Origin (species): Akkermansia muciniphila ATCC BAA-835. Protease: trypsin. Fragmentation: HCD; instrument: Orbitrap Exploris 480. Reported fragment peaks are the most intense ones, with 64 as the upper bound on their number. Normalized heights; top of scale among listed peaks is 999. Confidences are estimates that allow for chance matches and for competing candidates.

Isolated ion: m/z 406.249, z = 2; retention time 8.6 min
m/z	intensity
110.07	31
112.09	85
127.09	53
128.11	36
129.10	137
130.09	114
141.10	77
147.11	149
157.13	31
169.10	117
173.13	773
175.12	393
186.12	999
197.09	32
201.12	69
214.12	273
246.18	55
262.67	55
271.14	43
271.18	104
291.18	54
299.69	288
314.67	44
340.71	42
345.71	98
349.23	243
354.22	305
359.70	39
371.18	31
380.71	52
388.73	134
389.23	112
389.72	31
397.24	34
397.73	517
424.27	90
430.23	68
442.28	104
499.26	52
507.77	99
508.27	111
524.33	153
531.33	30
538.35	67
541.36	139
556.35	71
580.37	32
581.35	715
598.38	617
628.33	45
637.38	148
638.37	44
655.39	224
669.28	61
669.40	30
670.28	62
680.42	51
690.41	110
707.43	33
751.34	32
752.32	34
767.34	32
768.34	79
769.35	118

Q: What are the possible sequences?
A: NVGPIRR
Estimated confidence: very strong

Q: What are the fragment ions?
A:
112.09  Imm-R-NH3
175.12  y1
186.12  a2
197.09  b2-NH3
214.12  b2
262.67  y4-NH3^2+
271.14  b3
271.18  y4^2+
291.18  y5-NH3^2+
299.69  y5^2+
340.71  y6-NH3^2+
349.23  y6^2+
397.24  precursor-H2O^2+
397.73  precursor-NH3^2+
424.27  internal GPIR
524.33  y4-NH3
541.36  y4
581.35  y5-NH3
598.38  y5
637.38  b6
680.42  y6-NH3

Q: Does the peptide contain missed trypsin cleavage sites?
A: Yes, 1; the enzyme did not cut after R6.

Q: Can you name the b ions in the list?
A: b2, b3 and b6.

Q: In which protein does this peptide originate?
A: Anthranilate phosphoribosyltransferase (trpD, B2ULG6), residues 360 to 366.

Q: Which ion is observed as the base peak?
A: At m/z 186.12 the ion is a2, which denotes the first 2 residues (NV), charge 1+, minus CO.